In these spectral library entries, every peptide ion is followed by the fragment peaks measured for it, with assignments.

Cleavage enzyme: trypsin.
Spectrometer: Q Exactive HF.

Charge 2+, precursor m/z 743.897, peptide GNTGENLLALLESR
120.0812	9	?
129.1022	4	?
136.0756	6	?
147.1125	4	?
159.0760	4	TG internal
172.0718	17	b2+
175.1188	12	y1+
187.0716	4	GE internal
199.1806	4	LL-CO internal
201.1241	10	?
207.1126	4	?
227.1129	5	?
227.1749	4	LL internal
228.1346	4	NL internal
229.1180	12	?
235.1075	6	?
245.1254	4	a3+
256.0921	5	b3-NH3+
262.1512	28	y2+
270.1069	4	TGE-H2O internal
273.1200	7	b3+
288.1183	4	TGE internal
301.1151	4	GEN internal
312.1291	5	b4-H2O+
342.2016	7	?
358.1728	4	?
391.1933	23	y3+
424.1460	5	?
441.1718	6	b5-H2O+
472.2531	7	?
497.2368	4	?
498.2209	4	?
504.2776	37	y4+
521.1636	4	?
538.1879	11	?
539.1750	11	?
556.2033	9	b6-NH3+
617.3624	46	y5+
628.3416	7	?
641.2941	4	?
649.8613	4	?
651.2744	5	?
652.2601	8	?
668.3048	4	b7-H2O+
669.2858	13	b7-NH3+
686.3139	5	b7+
688.3985	100	y6+
765.3434	5	?
782.3685	6	b8-NH3+
801.4830	91	y7+
845.4724	4	?
853.4082	4	b9-NH3+
914.5685	34	y8+
958.4985	5	?
990.5330	6	?
1028.6107	53	y9+
1041.5740	4	?
1045.5933	8	?
1137.6089	8	?
1144.6526	5	?
1157.6567	15	y10+
1214.6742	32	y11+
1315.7179	5	y12+
1316.7178	5	y12+ isotope
Chance of being right: 0.99

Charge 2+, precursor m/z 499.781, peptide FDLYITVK
70.0658	11	?
72.0814	16	immonium V
84.0451	4	?
84.0814	7	immonium K-NH3
86.0969	80	immonium L/I
110.0717	5	?
120.0809	100	immonium F
127.0863	2	?
129.1018	9	y1-H2O+
130.0862	4	y1-NH3+
136.0756	29	immonium Y
147.1128	11	y1+
155.0812	4	?
157.1335	3	?
173.1277	2	TV-CO internal
175.1189	6	?
183.1494	3	?
185.1276	3	?
185.1645	4	?
191.1175	4	?
199.1802	10	?
201.1236	6	TV internal
213.1591	3	?
215.1387	3	IT internal
217.0969	18	?
223.1076	3	?
229.1183	3	DL internal
235.1073	24	a2+
246.1811	7	y2+
249.1592	7	LY-CO internal
263.1023	25	b2+
277.1539	8	LY internal
330.1801	2	?
347.2285	20	y3+
360.1918	5	YIT-H2O internal
376.1854	3	b3+
378.2011	4	YIT internal
392.1810	6	DLY internal
429.2597	2	?
459.2581	4	?
460.3136	13	y4+
473.2740	4	?
491.2792	2	?
493.2417	2	?
494.2365	3	?
529.2455	3	?
549.7383	2	?
572.3419	2	?
588.3049	2	?
597.2909	2	?
604.7814	2	?
606.3104	2	?
613.3381	4	?
613.7946	4	?
623.3763	16	y5+
626.7920	3	?
635.8027	5	?
641.8295	4	?
726.4249	4	?
736.4615	17	y6+
745.4756	2	?
772.3248	2	?
851.4878	10	y7+
852.4717	4	?
Chance of being right: 0.99

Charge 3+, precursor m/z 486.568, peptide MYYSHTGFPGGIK
101.0715	13	?
104.0532	64	immonium M
110.0716	42	immonium H
120.0809	16	immonium F
129.1021	24	y1-H2O+
130.0865	21	y1-NH3+
136.0756	100	immonium Y
143.1178	43	GI-CO internal
147.1130	29	y1+
171.1128	21	GI internal
173.0559	8	?
173.1285	7	?
175.1188	17	?
190.0818	9	?
222.0952	29	?
223.1542	12	?
225.0985	17	SH internal
246.0887	7	?
262.1496	8	?
267.1160	71	a2+
293.1141	7	?
297.1910	8	?
299.1394	22	YY-CO internal
301.1131	24	?
327.1323	7	YY internal
361.2181	10	?
388.1600	9	YSH internal
402.2440	15	?
414.1947	11	?
446.2668	10	?
448.2428	40	y9-H2O++
457.2482	17	y9++
460.2890	48	?
471.2923	55	y5+
491.7595	23	y10-H2O++
494.2954	8	?
500.7656	18	y10++
517.2699	14	?
538.1958	7	?
559.3575	47	?
565.2950	9	?
573.2906	11	y11-H2O++
574.2940	42	?
582.2932	16	y11++
603.3297	16	?
618.3596	8	y6+
629.2747	8	?
632.3212	8	?
654.8226	11	y12-H2O++
659.8735	12	?
660.3767	23	?
663.8228	21	y12++
672.4408	38	?
673.4340	11	?
675.3808	35	y7+
679.7982	7	?
703.3680	15	?
737.3568	10	?
758.4080	7	y8-H2O+
776.4304	49	y8+
802.3384	46	?
873.3851	31	?
913.4897	12	y9+
1000.5243	16	y10+
Chance of being right: 0.99